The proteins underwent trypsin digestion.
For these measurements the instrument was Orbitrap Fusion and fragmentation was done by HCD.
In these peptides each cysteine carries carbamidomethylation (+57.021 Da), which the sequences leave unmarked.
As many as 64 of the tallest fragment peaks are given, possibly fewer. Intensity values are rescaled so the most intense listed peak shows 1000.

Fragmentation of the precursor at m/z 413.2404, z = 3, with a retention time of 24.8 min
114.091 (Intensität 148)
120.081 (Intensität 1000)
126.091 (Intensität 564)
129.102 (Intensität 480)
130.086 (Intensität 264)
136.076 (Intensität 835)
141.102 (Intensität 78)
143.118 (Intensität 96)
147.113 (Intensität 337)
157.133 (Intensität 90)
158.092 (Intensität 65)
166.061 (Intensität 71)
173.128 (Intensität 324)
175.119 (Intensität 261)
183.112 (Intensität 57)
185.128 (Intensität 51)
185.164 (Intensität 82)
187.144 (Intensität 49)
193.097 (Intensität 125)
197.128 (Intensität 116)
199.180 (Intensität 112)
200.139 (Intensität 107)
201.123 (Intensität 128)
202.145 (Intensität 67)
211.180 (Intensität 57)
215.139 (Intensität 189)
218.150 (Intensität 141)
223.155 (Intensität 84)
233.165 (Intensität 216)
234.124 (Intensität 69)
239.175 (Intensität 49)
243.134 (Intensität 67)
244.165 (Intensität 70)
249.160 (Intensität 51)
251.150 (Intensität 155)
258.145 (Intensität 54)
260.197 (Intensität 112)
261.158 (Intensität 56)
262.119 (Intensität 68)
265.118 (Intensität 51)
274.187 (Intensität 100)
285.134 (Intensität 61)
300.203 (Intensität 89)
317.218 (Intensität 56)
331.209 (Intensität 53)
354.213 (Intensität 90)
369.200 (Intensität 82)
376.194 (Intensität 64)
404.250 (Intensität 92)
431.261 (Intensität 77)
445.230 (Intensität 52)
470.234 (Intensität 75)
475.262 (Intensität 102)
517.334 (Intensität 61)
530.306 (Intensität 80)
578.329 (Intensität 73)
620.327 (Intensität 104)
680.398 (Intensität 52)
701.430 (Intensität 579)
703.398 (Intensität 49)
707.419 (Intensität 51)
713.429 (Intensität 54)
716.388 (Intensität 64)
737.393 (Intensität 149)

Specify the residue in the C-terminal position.
Lysine, written K.

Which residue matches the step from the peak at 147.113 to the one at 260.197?
Between the peaks lies a gap of 113.084, matching leucine or isoleucine (L/I), for which the residue mass is 113.084.

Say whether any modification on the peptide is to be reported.
Negative.

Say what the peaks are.
y1 +K	147.113
y2 +L	260.197
y4 +GS	404.250
y5 +I	517.334
y6 +Y	680.398
b2 +LH	251.150
y1-H2O	129.102
y1-NH3	130.086
a2	223.155
int IGS	258.145
int HIGH	445.230
immonium Y	136.076

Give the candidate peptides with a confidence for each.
{"LHIGHYIGSLK": 0.99}

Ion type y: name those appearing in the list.
y1, y2, y4, y5 and y6.